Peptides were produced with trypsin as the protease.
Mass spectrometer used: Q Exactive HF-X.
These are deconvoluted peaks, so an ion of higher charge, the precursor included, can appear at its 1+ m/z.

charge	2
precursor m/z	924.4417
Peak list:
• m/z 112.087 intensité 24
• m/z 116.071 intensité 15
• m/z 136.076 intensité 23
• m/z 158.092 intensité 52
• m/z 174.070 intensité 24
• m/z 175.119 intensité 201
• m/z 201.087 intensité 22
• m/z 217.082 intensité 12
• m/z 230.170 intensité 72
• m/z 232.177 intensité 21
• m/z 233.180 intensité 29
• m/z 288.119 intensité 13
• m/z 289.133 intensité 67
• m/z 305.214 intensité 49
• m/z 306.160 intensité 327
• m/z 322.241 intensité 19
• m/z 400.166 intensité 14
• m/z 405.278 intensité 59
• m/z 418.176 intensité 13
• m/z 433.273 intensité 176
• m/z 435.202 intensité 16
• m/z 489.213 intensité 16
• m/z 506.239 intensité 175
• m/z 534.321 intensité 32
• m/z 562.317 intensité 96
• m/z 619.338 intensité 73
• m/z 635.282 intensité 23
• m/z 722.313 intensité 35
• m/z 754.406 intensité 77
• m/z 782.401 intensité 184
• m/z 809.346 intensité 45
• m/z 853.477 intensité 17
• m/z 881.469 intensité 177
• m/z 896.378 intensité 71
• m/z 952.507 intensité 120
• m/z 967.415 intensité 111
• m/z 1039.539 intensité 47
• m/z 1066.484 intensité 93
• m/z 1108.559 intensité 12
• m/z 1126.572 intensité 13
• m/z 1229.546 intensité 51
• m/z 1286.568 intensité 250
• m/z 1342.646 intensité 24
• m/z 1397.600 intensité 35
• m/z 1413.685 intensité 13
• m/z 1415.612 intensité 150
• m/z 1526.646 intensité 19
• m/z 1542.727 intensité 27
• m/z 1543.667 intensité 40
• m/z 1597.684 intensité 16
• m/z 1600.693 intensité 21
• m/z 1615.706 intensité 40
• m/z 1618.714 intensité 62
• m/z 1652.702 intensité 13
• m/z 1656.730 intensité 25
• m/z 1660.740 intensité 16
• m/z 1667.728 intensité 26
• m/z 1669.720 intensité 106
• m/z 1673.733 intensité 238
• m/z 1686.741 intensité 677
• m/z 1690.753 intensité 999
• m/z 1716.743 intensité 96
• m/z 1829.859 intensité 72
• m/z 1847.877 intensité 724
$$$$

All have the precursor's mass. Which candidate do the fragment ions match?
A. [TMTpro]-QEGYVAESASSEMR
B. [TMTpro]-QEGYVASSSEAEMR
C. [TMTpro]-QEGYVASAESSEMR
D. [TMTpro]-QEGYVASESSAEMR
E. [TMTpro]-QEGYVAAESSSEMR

Choice B, [TMTpro]-QEGYVASSSEAEMR.

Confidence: 99%
Interpreted peaks: 1847.877 (prec) | 306.160 (y2) | 1286.568 (y12) | 175.119 (y1) | 782.401 (b4) | 881.469 (b5) | 433.273 (b1) | 506.239 (y4) | 1415.612 (y13) | 952.507 (b6) | 967.415 (y9) | 562.317 (b2) | 1066.484 (y10) | 754.406 (a4) | 619.338 (b3) | 896.378 (y8) | 289.133 (y2-NH3) | 405.278 (a1) | 158.092 (y1-NH3) | 1229.546 (y11) | 305.214 (whole tag) | 1039.539 (b7) | 809.346 (y7) | 1397.600 (y13-H2O) | 722.313 (y6) | 534.321 (a2) | 1542.727 (b12) | 1656.730 (b13-NH3) | 1342.646 (b10) | 112.087 (Imm-R-NH3) | 635.282 (y5) | 136.076 (Imm-Y) | 201.087 (int(EA)) | 853.477 (a5) | 489.213 (y4-NH3) | 435.202 (y3) | 1126.572 (b8) | 288.119 (int(SEA)) | 1413.685 (b11) | 418.176 (y3-NH3) | 1108.559 (b8-H2O) | 217.082 (int(SE))